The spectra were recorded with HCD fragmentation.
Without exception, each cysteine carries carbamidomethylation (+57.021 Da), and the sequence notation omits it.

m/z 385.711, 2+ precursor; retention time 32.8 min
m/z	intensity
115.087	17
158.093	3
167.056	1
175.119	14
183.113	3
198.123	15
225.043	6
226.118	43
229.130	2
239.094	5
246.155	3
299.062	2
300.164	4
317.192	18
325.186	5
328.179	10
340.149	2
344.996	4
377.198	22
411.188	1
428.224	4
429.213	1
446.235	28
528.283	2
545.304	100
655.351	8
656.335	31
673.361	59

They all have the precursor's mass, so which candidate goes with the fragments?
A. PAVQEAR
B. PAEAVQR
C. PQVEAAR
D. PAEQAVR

PQVEAAR, labeled C. The b and y ion matches total 3 for A, 2 for B, 8 for C and 2 for D.

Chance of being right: 0.99
Fragment matches:
y1-NH3 158.093
y1 175.119
a2 198.123
b2 226.118
y2-NH3 229.130
y2 246.155
y3-NH3 300.164
y3 317.192
b3 325.186
y6-H2O 2+ 328.179
parent-NH3 2+ 377.198
y4-H2O 428.224
y4-NH3 429.213
y4 446.235
y5 545.304
y6-H2O 655.351
y6-NH3 656.335
y6 673.361